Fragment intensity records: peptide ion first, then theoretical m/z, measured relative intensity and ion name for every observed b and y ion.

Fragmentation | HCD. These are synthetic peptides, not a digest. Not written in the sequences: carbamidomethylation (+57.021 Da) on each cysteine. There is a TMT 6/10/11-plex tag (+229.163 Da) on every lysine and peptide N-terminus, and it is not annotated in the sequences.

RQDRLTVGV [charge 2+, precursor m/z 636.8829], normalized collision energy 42
118.086|150 (y1)
175.108|420 (y2)
274.176|70 (y3)
386.271|430 (b1)
393.233|480 (b4^2)
449.775|130 (b5^2)
500.298|160 (b6^2)
514.330|170 (b2)
578.343|820 (b8^2)
629.357|1000 (b3)
644.409|940 (y6)
759.436|130 (y7)
887.495|350 (y8)

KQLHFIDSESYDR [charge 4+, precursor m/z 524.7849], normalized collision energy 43
175.119|500 (y1)
290.146|70 (y2)
294.218|90 (b1^2)
322.548|100 (b4^3)
358.247|600 (b2^2)
371.571|20 (b5^3)
414.789|940 (b3^2)
447.608|30 (b7^3)
453.209|70 (y3)
483.318|1000 (b4^2)
540.241|230 (y4)
556.853|100 (b5^2)
587.428|40 (b1)
613.395|10 (b6^2)
669.284|50 (y5)
670.908|30 (b7^2)
715.487|50 (b2)
756.316|160 (y6)
828.571|50 (b3)
871.343|160 (y7)
984.427|30 (y8)
1131.495|10 (y9)

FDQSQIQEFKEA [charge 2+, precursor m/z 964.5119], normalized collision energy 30
377.239|250 (b1)
492.266|1000 (b2)
576.355|250 (y3)
620.324|220 (b3)
707.356|140 (b4)
723.424|350 (y4)
835.415|310 (b5)
852.466|180 (y5)
855.467|600 (b10^2)
919.988|730 (b11^2)
948.499|320 (b6)
980.525|320 (y6)
1076.557|160 (b7)
1093.609|170 (y7)
1205.600|200 (b8)
1221.668|80 (y8)
1308.700|130 (y9)
1352.668|70 (b9)
1436.758|230 (y10)
1551.785|110 (y11)

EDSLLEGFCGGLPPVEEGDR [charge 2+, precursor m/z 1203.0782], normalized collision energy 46
175.119|380 (y1)
290.146|30 (y2)
347.167|180 (y3)
359.213|240 (b1)
474.240|1000 (b2)
476.210|160 (y4)
561.272|740 (b3)
605.253|60 (y5)
674.356|470 (b4)
704.321|30 (y6)
787.440|270 (b5)
801.374|80 (y7)
898.427|280 (y8)
916.482|180 (b6)
973.504|160 (b7)
1011.511|40 (y9)
1068.532|50 (y10)
1120.572|40 (b8)
1125.553|60 (y11)
1285.584|20 (y12)
1337.625|20 (b10)
1489.674|40 (y14)

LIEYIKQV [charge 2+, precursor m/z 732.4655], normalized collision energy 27
343.254|570 (b1)
456.338|390 (b2)
585.381|390 (b3)
603.403|390 (y3)
609.897|510 (b6^2)
673.926|1000 (b7^2)
861.528|310 (b5)
879.550|300 (y5)
1008.593|330 (y6)
1121.677|380 (y7)

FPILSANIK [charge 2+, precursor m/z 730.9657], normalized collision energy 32
376.276|230 (y1)
377.239|1000 (b1)
474.291|50 (b2)
489.360|80 (y2)
542.850|110 (y8^2)
587.375|120 (b3)
603.403|110 (y3)
674.440|110 (y4)
700.460|130 (b4)
761.472|270 (y5)
787.492|60 (b5)
858.529|40 (b6)
874.556|160 (y6)
972.572|70 (b7)
987.640|40 (y7)
1084.693|760 (y8)

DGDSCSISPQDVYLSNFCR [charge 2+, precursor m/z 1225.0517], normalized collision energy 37
175.119|190 (y1)
335.150|90 (y2)
345.197|400 (b1)
402.219|60 (b2)
482.218|130 (y3)
517.246|1000 (b3)
596.261|100 (y4)
604.278|140 (b4)
683.293|140 (y5)
764.308|170 (b5)
796.377|100 (y6)
851.340|420 (b6)
964.424|220 (b7)
1051.456|260 (b8)
1058.509|290 (y8)
1391.595|60 (b11)
1398.647|100 (y11)
1485.679|70 (y12)

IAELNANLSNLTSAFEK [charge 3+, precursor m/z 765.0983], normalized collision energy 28
376.276|475 (y1)
505.318|611 (y2)
543.334|169 (b3)
569.819|237 (y8^2)
652.387|1000 (y3)
656.418|186 (b4)
723.424|424 (y4)
770.461|203 (b5)
810.456|746 (y5)
841.498|288 (b6)
911.504|966 (y6)
955.541|441 (b7)
1024.588|119 (y7)
1068.625|254 (b8)
1138.631|153 (y8)
1225.663|169 (y9)

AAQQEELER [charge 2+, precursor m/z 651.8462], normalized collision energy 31
175.119|1000 (y1)
301.207|340 (b1)
372.244|130 (b2)
417.246|290 (y3)
500.303|120 (b3)
546.288|490 (y4)
628.362|290 (b4)
757.404|510 (b5)
803.389|110 (y6)
886.447|770 (b6)
931.448|130 (y7)
999.531|490 (b7)
1002.485|620 (y8)
1128.573|830 (b8)

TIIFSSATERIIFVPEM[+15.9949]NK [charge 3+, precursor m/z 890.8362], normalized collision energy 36
331.218|875 (b1)
376.276|625 (y1)
432.228|125 (y5^2)
444.302|1000 (b2)
490.319|250 (y2)
557.386|750 (b3)
668.381|625 (y9^2)
704.454|375 (b4)
724.919|125 (b11^2)
781.461|375 (b12^2)
791.486|250 (b5)
854.995|750 (b13^2)
878.518|125 (b6)
904.530|1000 (b14^2)
949.556|250 (b7)
1017.577|375 (b16^2)
1050.603|250 (b8)
1057.561|250 (y16^2)
1170.645|125 (y18^2)
1179.646|250 (b9)
1808.052|250 (b14)